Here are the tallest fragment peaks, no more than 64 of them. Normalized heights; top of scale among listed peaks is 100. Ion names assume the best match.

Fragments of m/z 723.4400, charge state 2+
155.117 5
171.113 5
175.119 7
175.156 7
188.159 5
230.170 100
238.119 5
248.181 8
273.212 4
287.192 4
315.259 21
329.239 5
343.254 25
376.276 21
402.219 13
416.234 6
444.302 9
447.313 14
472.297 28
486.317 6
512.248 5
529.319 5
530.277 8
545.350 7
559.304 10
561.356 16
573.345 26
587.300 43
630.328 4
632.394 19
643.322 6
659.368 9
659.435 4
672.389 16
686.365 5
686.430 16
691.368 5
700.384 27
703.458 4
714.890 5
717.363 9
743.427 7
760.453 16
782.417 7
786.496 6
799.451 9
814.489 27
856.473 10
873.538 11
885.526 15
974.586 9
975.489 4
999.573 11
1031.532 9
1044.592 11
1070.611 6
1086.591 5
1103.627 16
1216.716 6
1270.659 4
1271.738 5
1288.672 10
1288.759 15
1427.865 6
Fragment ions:
  376.276 y1
  447.313 y2
  561.356 y3
  632.394 y4
  760.453 y5
  873.538 y6
  974.586 y7
  1103.627 y8
  343.254 b1
  472.297 b2
  573.345 b3
  686.430 b4
  814.489 b5
  885.526 b6
  999.573 b7
  1070.611 b8
  743.427 y5-NH3
  1086.591 y8-NH3
  315.259 a1
  444.302 a2
  545.350 a3
  786.496 a5
  230.170 intact tag
Possible identities:
  [TMT6plex]-IETLQANAK[TMT6plex] [99%]
PTMs: a TMT 6/10/11-plex tag on the N-terminus and a TMT 6/10/11-plex tag on K9
Elemental formula: C58[13C]8H114N14[15N]2O19
Monoisotopic mass: 1444.8655 Da
Precursor mass error: -0.1 ppm
Bonds covered: 8 of 8
Protein: GRIP and coiled-coil domain-containing protein 2 (Gcc2, Q8CHG3)

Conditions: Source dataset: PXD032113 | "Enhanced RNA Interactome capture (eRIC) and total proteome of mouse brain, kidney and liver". Derived from Mus musculus. Ex vivo enhanced RNA interactome capture (eRIC) was used to define the RNA-bound proteomes of mouse brain, kidney and liver, comparing UV-crosslinked organ cryosections with non-crosslinked controls and with the total proteome input. Sample details: strain: C57BL/6J; genotype: wild type. The peptides result from digestion with trypsin. These spectra were measured on Orbitrap Fusion Lumos.